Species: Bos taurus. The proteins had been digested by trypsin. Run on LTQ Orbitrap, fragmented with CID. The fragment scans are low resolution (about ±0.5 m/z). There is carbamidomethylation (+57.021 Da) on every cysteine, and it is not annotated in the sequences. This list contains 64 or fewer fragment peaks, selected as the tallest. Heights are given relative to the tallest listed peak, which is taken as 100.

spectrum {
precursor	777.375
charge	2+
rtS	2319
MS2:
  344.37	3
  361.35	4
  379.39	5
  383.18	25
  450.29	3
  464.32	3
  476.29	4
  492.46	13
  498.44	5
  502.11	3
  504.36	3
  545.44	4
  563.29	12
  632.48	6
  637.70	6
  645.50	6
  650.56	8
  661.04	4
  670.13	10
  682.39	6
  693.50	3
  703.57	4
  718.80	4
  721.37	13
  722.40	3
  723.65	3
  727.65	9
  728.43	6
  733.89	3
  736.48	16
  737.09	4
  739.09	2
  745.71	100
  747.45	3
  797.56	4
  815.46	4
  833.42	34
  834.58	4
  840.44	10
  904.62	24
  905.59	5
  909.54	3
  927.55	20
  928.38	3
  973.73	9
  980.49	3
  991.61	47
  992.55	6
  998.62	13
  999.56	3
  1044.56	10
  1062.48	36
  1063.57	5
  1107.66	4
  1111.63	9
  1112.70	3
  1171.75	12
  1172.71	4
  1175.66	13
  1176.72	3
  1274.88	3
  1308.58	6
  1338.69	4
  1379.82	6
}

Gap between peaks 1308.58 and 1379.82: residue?
The spacing of 71.24 matches alanine (A), whose residue mass is 71.04.

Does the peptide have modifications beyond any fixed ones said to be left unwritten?
Yes, the peptide is modified: oxidation on M10.

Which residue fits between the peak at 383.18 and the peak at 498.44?
The gap comes to 115.26. The residue that fits is aspartate (D), residue mass 115.03.

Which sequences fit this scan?
* SKYLASASTM[+15.9949]DHAR (0.99)

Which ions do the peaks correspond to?
361.35 [b(3)-H2O], 379.39 [b(3)], 383.18 [y(3)], 464.32 [a(4)], 492.46 [b(4)], 498.44 [y(4)], 545.44 [b(5)-H2O], 563.29 [b(5)], 632.48 [b(6)-H2O], 645.50 [y(5)], 650.56 [b(6)], 670.13 [y(12) 2+], 693.50 [a(7)], 703.57 [b(7)-H2O], 721.37 [b(7)], 722.40 [b(7) isotope], 815.46 [y(7)-H2O], 833.42 [y(7)], 834.58 [y(7) isotope], 904.62 [y(8)], 905.59 [y(8) isotope], 909.54 [b(9)], 991.61 [y(9)], 992.55 [y(9) isotope], 1044.56 [y(10)-H2O], 1062.48 [y(10)], 1063.57 [y(10) isotope], 1171.75 [b(11)], 1172.71 [b(11) isotope], 1175.66 [y(11)], 1176.72 [y(11) isotope], 1308.58 [b(12)], 1338.69 [y(12)], 1379.82 [b(13)]

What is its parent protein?
Myelin basic protein (MBP, P02687), residues 10 to 23.

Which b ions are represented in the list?
b3, b4, b5, b6, b7, b9, b11, b12 and b13.

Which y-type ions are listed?
y3, y4, y5, y7, y8, y9, y10, y11 and y12.

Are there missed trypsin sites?
Total missed: 1 (after K2).